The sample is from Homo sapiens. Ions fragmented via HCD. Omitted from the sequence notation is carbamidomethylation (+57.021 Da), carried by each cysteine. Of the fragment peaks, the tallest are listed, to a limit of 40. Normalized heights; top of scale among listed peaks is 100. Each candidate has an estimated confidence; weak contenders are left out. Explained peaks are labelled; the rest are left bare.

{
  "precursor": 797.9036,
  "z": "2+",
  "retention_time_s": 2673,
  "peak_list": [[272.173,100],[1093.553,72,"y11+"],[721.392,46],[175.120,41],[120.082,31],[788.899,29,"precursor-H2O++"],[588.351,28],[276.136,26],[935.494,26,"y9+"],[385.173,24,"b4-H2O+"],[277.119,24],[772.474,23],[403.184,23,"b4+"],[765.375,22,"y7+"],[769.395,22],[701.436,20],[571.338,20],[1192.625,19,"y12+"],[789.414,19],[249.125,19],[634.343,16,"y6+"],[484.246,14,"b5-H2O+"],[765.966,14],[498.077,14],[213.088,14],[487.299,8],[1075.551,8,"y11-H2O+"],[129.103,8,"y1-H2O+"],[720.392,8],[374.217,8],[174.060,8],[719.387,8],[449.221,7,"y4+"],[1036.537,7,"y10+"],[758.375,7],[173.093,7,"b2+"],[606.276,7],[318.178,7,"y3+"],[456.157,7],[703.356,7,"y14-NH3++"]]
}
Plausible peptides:
  ATETVGTGIMGKMGNK	99%
Modified residues: none | Monoisotopic mass: 1593.7855 Da | Precursor mass error: +4.5 ppm | Share of listed intensity explained: 36% | Bonds covered: 9 of 15 | Species: Homo sapiens